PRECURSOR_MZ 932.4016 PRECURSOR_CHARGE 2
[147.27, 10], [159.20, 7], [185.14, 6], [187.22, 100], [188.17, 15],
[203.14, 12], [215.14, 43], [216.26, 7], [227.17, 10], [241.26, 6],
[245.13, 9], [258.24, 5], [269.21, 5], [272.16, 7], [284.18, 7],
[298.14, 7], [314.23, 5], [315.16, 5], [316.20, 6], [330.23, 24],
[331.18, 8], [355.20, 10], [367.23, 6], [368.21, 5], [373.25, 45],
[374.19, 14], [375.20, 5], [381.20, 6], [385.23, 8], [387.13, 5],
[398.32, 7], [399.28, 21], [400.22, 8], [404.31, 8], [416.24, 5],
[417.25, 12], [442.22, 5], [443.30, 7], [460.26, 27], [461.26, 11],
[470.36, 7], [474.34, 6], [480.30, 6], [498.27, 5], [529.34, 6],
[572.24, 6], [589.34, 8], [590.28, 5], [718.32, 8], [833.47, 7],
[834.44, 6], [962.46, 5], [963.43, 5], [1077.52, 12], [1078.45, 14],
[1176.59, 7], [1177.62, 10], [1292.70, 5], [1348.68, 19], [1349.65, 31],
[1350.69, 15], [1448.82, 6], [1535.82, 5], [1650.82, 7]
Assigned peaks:
y1: 147.27
y3: 373.25
y4: 460.26
y5: 589.34
y6: 718.32
y7: 833.47
y8: 962.46
y9: 1077.52
y10: 1176.59
y12: 1348.68
b2: 215.14
b3: 330.23
b4: 417.25
y2-H2O: 258.24
y3-H2O: 355.20
y4-H2O: 442.22
y4-NH3: 443.30
y5-NH3: 572.24
b4-H2O: 399.28
b5-H2O: 498.27
a2: 187.22
y3 iso1: 374.19
y4 iso1: 461.26
Proposed sequence: TLDSVGDVDEDEESPEK, confident, 99%
Molecular formula: C75H118N18O37 | Error: -1.0 ppm | Intensity explained: 56% | Protein match: Uncharacterized protein DDB_G0283697 isoform X1 (LOC725524, A0A7M7L7Z4) | Protein positions: 597-613 | Precursor neutral mass: 1862.789 Da | Termini: one end was not made by the enzyme

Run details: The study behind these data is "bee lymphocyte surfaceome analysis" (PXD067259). Species of origin: Apis mellifera. Recorded for this sample: material: hemocytes; extract: cell-surface tryptic shaving peptides. Digestion of the proteins employed trypsin. The instrument was Orbitrap Exploris 240, and the fragmentation method was HCD. The fragment scans are low resolution (about ±0.5 m/z).